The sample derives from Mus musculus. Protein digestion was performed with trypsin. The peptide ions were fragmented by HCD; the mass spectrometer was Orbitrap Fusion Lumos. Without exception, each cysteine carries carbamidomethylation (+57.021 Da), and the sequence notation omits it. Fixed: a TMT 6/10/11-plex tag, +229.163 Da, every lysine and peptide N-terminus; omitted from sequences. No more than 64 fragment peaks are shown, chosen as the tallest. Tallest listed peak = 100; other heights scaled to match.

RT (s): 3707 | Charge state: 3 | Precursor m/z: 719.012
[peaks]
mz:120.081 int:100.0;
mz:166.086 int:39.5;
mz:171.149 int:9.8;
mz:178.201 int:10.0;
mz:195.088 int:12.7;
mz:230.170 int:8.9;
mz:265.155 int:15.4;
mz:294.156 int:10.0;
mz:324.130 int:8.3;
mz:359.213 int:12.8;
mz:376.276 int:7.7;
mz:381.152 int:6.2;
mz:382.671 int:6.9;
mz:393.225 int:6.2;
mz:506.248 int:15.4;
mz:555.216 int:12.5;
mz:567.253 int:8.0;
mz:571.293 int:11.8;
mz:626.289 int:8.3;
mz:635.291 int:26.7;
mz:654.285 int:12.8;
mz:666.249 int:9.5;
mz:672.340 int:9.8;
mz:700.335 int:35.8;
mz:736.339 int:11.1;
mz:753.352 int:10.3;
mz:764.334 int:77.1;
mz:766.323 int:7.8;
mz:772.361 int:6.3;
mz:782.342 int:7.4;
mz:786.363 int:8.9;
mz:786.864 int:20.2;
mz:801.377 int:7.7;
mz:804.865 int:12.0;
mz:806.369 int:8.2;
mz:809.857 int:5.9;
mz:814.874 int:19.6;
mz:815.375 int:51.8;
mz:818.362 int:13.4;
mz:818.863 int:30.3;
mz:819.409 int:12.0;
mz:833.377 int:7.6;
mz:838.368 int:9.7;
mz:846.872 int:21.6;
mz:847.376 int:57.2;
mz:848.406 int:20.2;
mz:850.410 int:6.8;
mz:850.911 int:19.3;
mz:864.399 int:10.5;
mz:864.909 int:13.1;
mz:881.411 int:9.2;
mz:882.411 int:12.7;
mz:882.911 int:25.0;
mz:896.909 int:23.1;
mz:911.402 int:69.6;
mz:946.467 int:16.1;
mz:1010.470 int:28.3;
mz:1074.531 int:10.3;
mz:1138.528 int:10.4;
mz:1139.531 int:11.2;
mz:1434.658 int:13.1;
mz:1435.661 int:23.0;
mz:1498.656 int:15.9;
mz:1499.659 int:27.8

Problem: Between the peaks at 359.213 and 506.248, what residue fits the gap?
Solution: That is a gap of 147.035, so it matches methionine (M) with oxidation (residue mass 147.035).

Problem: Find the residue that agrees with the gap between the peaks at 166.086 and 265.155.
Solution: Peak-to-peak difference 99.069; matches valine (V), residue mass 99.068.

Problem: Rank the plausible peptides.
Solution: EM(+15.99)EEFVQSSGEHGVVVF (99%)

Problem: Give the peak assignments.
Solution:
120.08: imm(F)
764.33: b4
911.40: b5
166.09: y1
700.34: b4-CH4SO
1010.47: b6
1499.66: b11 isotope
635.29: b3
846.87: b13++
946.47: b6-CH4SO
1498.66: b11
265.16: y2
506.25: b2
818.36: b12++
1434.66: b11-CH4SO
359.21: b1
571.29: b3-CH4SO
1139.53: b7 isotope
736.34: a4
1138.53: b7
1074.53: b7-CH4SO
294.16: internal-HGV
230.17: intact tag
324.13: internal-GEH
381.15: internal-GEHG
393.23: internal-HGVV

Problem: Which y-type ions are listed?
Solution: y1 and y2.

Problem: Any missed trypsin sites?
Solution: It has none.

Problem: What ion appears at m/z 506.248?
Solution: The peak at m/z 506.248 is b2: the first 2 residues (EM), charge 1+.

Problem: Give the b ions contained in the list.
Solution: b1, b2, b3, b4, b5, b6, b7, b11, b12 and b13.